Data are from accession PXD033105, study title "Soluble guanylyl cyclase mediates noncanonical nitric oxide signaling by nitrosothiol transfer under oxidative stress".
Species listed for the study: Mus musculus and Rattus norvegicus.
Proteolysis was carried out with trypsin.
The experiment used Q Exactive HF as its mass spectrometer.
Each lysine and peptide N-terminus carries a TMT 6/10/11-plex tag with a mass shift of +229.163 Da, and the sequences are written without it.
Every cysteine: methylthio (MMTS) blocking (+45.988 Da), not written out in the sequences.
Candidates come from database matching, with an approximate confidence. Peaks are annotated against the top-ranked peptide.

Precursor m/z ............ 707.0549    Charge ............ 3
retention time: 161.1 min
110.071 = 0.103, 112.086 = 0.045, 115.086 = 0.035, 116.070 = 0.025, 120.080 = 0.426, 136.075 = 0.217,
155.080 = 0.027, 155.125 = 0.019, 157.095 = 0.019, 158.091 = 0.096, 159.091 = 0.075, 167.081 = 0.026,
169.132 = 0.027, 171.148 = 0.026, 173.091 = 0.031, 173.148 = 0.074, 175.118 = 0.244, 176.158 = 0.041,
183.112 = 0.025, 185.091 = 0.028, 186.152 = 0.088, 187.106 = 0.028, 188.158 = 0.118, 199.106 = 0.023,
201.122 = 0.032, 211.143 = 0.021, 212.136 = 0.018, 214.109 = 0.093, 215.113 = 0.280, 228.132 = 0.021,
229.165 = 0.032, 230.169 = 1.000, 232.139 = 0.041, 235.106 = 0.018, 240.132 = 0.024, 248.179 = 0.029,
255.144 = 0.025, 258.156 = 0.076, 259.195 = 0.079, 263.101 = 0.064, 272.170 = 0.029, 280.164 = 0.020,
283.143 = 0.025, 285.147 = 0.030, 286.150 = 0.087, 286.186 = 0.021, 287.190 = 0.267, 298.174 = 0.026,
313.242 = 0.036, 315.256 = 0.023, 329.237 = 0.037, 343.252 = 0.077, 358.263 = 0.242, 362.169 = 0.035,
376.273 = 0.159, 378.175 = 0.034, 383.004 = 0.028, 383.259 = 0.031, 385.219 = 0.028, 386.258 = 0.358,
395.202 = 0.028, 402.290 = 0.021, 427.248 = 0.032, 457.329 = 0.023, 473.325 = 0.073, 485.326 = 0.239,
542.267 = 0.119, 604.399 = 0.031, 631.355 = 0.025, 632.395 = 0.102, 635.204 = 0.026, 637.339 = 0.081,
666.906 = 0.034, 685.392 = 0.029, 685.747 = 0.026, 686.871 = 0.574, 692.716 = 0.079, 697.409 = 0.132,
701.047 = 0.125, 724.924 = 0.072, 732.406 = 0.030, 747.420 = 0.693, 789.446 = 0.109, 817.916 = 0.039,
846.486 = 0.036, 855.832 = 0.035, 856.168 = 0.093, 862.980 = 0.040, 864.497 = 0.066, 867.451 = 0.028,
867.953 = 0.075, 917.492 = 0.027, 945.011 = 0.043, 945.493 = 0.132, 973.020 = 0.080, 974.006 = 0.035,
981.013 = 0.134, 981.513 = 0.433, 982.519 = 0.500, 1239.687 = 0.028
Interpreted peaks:
- 112.086: R-17 immonium
- 120.080: F immonium
- 136.075: Y immonium
- 158.091: y1-17
- 175.118: y1
- 183.112: int. VT-18
- 201.122: int. VT
- 215.113: y2-17
- 230.169: cleaved tag
- 232.139: y2
- 235.106: int. FD-28
- 259.195: a1
- 263.101: int. FD
- 287.190: b1
- 358.263: a2
- 362.169: int. VFD
- 378.175: y3-17
- 386.258: b2
- 395.202: y3
- 457.329: a3
- 485.326: b3
- 542.267: y4
- 604.399: a4
- 631.355: int. SGKE
- 632.395: b4
- 637.339: y9^2
- 686.871: y10^2
- 701.047: parent-18^3
- 724.924: b10^2
- 747.420: b5
- 789.446: b11^2
- 817.916: y12^2
- 846.486: b6
- 862.980: b12^2
- 867.451: y13^2
- 973.020: b14^2
Proposed peptides:
  GVVFDVTSGKEFYGR - near certain, 99%
PTMs: only the fixed ones | Formula: C92[13C]8H153N21[15N]2O27 | Monoisotopic mass: 2118.1515 Da | Precursor error: -4.1 ppm | Bonds covered: 11 of 14 | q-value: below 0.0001 | Neutral mass: 2118.143 Da | Order not fixed by the main ion series: T7-K10